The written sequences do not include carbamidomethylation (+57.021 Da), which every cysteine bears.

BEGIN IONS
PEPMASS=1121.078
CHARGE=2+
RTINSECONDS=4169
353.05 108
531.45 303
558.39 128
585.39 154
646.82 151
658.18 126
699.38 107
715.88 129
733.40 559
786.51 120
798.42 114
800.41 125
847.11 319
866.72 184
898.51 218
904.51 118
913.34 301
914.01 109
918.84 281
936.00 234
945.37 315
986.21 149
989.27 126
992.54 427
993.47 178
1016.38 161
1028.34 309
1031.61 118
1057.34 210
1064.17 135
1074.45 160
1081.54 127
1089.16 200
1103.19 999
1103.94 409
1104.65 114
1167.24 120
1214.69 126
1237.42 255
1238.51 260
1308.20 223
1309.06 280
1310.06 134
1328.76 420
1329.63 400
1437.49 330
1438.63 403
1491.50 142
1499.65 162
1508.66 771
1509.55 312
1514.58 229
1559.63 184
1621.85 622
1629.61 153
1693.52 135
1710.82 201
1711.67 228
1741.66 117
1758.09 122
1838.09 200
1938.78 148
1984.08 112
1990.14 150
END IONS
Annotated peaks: 531.45: y4, 945.37: y8, 1074.45: y9, 1237.42: y10, 1437.49: y12, 1508.66: y13, 1621.85: y14, 918.84: y16²⁺, 1984.08: y17, 992.54: y17²⁺, 1167.24: b10, 798.42: b14²⁺, 1710.82: b15, 1938.78: b17, 786.51: b7-H2O, 733.40: y6 or b6, 1491.50: b13-NH3 or y13-NH3, 1509.55: y13 13C, 1711.67: b15 13C
Putative peptide: EKFSQLAEAYEVLSDEVKR
Reliability: confident, 99%
Could also be: none
Elemental formula: C99H157N25O34; Monoisotopic mass: 2240.1325 Da; Share of listed intensity explained: 37%; Backbone bonds with an ion: 11 of 18; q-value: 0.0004; From protein: DnaJ homolog subfamily A member 3, mitochondrial (DNAJA3, Q96EY1); Position in protein: 133-151; Species: Homo sapiens; Neutral mass: 2240.141 Da; Residues whose order the peaks leave open: E1-K2, S4-Q5, E8-A9, V12-S14, E16-V17, K18-R19

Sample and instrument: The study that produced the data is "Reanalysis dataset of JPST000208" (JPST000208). Organism of origin: Homo sapiens. Experimental condition: material: cultured cells; health: colorectal cancer; mixed cell lines: SW480 (non-metastatic) and SW620 (metastatic). Protease for the digest: trypsin. The instrument in this experiment was LTQ Orbitrap Velos. Low-resolution MS/MS; allow 0.5 m/z on fragment masses.